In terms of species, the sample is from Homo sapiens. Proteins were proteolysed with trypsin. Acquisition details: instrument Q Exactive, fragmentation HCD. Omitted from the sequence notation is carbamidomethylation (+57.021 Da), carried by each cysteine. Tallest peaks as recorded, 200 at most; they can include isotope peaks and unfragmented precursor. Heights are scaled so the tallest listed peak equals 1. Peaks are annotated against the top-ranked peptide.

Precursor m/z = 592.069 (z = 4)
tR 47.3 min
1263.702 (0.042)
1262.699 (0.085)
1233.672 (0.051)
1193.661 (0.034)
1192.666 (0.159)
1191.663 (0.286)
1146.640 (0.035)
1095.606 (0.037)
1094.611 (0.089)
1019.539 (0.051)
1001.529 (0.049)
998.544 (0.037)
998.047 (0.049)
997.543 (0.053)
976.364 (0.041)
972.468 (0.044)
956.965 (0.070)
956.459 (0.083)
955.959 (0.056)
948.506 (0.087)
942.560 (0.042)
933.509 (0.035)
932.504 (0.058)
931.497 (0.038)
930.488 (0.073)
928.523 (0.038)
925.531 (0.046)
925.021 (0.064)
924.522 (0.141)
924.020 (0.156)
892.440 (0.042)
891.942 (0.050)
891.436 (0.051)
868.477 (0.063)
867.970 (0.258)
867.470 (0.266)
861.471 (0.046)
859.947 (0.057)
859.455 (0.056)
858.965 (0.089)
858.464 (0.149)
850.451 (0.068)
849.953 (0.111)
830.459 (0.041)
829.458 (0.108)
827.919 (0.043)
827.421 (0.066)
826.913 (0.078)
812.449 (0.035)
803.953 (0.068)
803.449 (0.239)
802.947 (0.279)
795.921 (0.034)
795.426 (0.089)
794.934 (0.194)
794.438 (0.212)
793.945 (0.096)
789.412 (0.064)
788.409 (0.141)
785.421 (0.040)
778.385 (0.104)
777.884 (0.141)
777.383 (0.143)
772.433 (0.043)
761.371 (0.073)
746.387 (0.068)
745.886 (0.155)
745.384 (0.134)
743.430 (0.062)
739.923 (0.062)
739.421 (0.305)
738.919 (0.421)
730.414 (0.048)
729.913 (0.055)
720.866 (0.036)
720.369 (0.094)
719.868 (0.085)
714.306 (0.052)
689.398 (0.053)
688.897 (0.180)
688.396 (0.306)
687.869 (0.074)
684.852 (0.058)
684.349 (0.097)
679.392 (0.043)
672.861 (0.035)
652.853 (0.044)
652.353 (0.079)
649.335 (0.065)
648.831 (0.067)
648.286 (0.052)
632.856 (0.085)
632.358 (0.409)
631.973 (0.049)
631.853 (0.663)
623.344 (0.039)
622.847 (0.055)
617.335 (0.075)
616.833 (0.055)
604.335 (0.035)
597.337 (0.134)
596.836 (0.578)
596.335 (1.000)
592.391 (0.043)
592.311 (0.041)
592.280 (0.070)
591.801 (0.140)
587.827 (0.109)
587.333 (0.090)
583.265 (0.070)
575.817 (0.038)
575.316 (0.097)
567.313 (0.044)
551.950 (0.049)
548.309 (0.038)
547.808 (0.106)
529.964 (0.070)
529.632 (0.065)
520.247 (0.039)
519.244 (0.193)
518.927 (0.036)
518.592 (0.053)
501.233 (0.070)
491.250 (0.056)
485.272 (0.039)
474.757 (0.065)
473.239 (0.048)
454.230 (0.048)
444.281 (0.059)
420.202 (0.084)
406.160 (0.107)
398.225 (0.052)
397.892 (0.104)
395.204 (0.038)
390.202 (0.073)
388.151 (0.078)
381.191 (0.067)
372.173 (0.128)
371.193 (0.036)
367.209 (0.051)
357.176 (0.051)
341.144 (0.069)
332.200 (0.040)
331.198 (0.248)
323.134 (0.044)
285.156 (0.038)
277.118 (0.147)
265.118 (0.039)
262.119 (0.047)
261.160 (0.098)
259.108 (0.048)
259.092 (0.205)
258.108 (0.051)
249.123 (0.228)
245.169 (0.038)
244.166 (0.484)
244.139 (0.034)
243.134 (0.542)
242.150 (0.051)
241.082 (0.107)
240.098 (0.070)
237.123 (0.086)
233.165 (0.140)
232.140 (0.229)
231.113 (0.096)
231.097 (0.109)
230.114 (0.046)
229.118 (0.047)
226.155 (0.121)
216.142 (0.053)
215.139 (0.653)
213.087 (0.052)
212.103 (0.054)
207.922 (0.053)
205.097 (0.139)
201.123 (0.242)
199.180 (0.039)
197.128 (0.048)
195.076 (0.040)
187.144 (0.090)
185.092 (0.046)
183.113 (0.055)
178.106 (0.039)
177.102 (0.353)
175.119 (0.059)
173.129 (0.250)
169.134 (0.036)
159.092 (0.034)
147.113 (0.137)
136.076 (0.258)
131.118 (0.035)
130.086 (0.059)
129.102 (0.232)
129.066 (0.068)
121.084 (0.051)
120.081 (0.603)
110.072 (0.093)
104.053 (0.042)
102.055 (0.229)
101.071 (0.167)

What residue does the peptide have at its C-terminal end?
Lysine, i.e. K.

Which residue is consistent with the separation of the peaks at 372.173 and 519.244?
The observed gap, 147.071, agrees with the residue mass of phenylalanine (F), 147.068.

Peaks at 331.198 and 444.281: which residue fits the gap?
Spacing 113.083 -> leucine or isoleucine (L/I), residue mass 113.084.

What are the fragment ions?
596.335 [y10++] | 631.853 [y11++] | 215.139 [a2] | 120.081 [imm F] | 596.836 [y10++ isotope] | 243.134 [b2] | 244.166 [y2] | 738.919 [y13++] | 632.358 [y11++ isotope] | 688.396 [y12++] | 739.421 [y13++ isotope] | 1191.663 [y10] | 802.947 [y14++] | 867.470 [y15++] | 136.076 [imm Y] | 867.970 [y15++ isotope] | 331.198 [y3] | 803.449 [y14++ isotope] | 129.102 [y1-H2O] | 102.055 [imm E] | 249.123 [EF-CO internal] | 794.438 [y14-NH3++] | 259.092 [EE internal] | 794.934 [y14-NH3++ isotope] | 519.244 [b4] | 688.897 [y12++ isotope] | 101.071 [imm Q] | 1192.666 [y10 isotope] | 924.020 [y16++] | 858.464 [y15-H2O++] | 277.118 [EF internal] | 924.522 [y16++ isotope] | 233.165 [FL-CO internal] | 147.113 [y1] | 597.337 [y10++ 2nd isotope] | 372.173 [b3] | 226.155 [y2-H2O] | 231.097 [EE-CO internal] | 587.827 [y10-NH3++] | 241.082 [EE-H2O internal] | 406.160 [EEF internal] | 547.808 [y9++] | 397.892 [y10+++] | 261.160 [FL internal] | 793.945 [y14-H2O++] | 110.072 [imm H] | 587.333 [y10-H2O++] | 1094.611 [y9] | 858.965 [y15-H2O++ isotope] | 1262.699 [y11] | 632.856 [y11++ 2nd isotope] | 388.151 [EEF-H2O internal] | 390.202 [EFL internal] | 761.371 [b6] | 240.098 [EQ-H2O internal] | 501.233 [b4-H2O] | 803.953 [y14++ 2nd isotope] | 925.021 [y16++ 2nd isotope] | 868.477 [y15++ 2nd isotope] | 739.923 [y13++ 2nd isotope] | 444.281 [y4] | 130.086 [y1-NH3] | 491.250 [a4] | 622.847 [y11-H2O++] | 729.913 [y13-H2O++] | 212.103 [QT-H2O internal] | 216.142 [a2 isotope] | 689.398 [y12++ 2nd isotope] | 398.225 [y10+++ isotope] | 258.108 [EQ internal] | 121.084 [imm F isotope] | 259.108 [EF-H2O internal] | 730.414 [y13-H2O++ isotope] | 925.531 [y16++ 3rd isotope] | 185.092 [SP internal] | 230.114 [QT internal] | 972.468 [b8-H2O] | 679.392 [y12-H2O++] | 1263.702 [y11 isotope] | 332.200 [y3 isotope] | 520.247 [b4 isotope] | 623.344 [y11-H2O++ isotope] | 548.309 [y9++ isotope] | 245.169 [y2 isotope] | 1095.606 [y9 isotope] | 371.193 [LEQ internal] | 244.139 [b2 isotope] | 1193.661 [y10 2nd isotope]

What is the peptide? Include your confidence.
IEEFLEQTLAPPRYPHLSPK - 99%
Looks chimeric with: TVVGQITVDM[+15.9949]MYGGMR, 3+, precursor 591.95. Ions: 175.119 [y1] | 201.123 [b2] | 420.202 [y4] | 485.272 [b5] | 583.265 [y5] | 714.306 [y6] | 976.364 [y8]